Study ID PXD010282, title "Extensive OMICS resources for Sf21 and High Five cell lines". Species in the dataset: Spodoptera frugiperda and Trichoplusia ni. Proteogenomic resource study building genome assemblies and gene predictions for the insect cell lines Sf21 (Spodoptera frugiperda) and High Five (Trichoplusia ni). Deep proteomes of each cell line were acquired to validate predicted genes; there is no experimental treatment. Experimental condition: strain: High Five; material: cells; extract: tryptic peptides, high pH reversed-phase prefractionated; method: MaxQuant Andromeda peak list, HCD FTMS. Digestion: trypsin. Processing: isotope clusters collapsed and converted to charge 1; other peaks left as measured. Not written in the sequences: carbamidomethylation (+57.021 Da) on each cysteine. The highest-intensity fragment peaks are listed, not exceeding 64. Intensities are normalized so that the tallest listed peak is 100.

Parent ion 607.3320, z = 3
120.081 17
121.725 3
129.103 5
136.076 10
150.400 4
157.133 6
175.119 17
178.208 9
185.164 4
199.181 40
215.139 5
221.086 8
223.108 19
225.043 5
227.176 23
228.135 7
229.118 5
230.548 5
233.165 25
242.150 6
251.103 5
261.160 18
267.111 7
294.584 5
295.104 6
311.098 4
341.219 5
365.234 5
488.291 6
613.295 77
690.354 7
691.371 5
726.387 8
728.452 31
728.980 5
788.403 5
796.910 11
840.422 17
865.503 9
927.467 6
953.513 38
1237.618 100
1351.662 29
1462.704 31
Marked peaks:
  175.119 y1
  788.403 y7
  1351.662 y12
  796.910 y14 2+
  228.135 b2
  341.219 b3
  365.234 b6 2+
  726.387 b13 2+
  1462.704 y13-NH3
  120.081 Imm-F
Peptide call: INLKFIDTSSKFGHGR - 90%
Molecular formula: C82H130N24O23
Precursor error: +0.1 ppm
Share of listed intensity explained: 20%
Bond coverage: 7 of 15
Measured neutral mass: 1818.974 Da
Order not fixed by the main ion series: I1-N2, F5-I6, D7-S9, S10-G13, H14-G15